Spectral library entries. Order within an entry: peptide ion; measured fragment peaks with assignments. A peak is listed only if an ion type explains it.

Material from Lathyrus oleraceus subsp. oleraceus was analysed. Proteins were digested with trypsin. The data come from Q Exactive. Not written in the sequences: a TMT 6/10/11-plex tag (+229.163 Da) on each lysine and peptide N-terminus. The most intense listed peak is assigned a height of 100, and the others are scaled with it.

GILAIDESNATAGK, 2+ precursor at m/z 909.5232
<pre>
    157.133  3 (LA-28 internal)
    185.128  3 (LA internal)
    230.170  100 (tag ion)
    245.077  3 (DE internal)
    259.197  9 (a1)
    287.191  53 (b1)
    372.280  58 (a2)
    376.275  25 (y1)
    400.275  78 (b2)
    433.297  37 (y2)
    485.365  15 (a3)
    504.334  24 (y3)
    513.360  75 (b3)
    556.402  12 (a4)
    584.397  76 (b4)
    605.383  21 (y4)
    669.487  3 (a5)
    676.419  13 (y5)
    697.479  18 (b5)
    790.460  6 (y6)
    812.508  47 (b6)
    877.493  10 (y7)
    941.551  14 (b7)
    988.525  4 (y8-18)
    1006.537  12 (y8)
    1103.550  3 (y9-18)
    1121.566  14 (y9)
    1142.625  8 (b9)
    1213.663  6 (b10)
    1234.650  6 (y10)
    1818.045  22 (p)
</pre>
Conf.: 0.99